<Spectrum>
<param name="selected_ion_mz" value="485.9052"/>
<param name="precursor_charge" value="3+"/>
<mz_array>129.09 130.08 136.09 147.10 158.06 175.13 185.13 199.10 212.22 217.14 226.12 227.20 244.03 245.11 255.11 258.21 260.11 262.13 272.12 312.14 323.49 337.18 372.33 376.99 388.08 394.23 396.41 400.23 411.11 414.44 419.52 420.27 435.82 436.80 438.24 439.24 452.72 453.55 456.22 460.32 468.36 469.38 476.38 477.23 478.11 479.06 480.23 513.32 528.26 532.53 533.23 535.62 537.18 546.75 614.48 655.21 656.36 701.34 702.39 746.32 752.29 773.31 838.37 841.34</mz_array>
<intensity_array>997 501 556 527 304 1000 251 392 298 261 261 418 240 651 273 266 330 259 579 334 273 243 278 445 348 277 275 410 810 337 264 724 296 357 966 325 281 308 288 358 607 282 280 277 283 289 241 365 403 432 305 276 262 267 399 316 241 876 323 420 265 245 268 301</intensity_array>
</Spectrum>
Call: M(ox)NLQDHSTLQPR
Conf.: 99%
Formula: C59H98N20O21S; Calculated monoisotopic mass: 1454.6936 Da; Taxon: Mus musculus; Stretches of unproven order: L3-D5
Interpreted peaks:
ion	m/z
y1	175.13
b2-H2O	244.03
y2-NH3	255.11
b2	262.13
y2	272.12
y3	400.23
y4	513.32
y5	614.48
y11^2	655.21
y6	701.34
y6 isotope	702.39
y7	838.37

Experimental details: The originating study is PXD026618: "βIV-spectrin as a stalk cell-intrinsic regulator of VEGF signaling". Taxon: Mus musculus. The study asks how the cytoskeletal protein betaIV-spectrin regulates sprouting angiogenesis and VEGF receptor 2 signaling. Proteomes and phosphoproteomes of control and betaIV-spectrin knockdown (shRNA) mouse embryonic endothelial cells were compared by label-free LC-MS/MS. The sample: material: endothelial cells. The instrument was Orbitrap Fusion Lumos. Fragment tolerance: 0.5 m/z.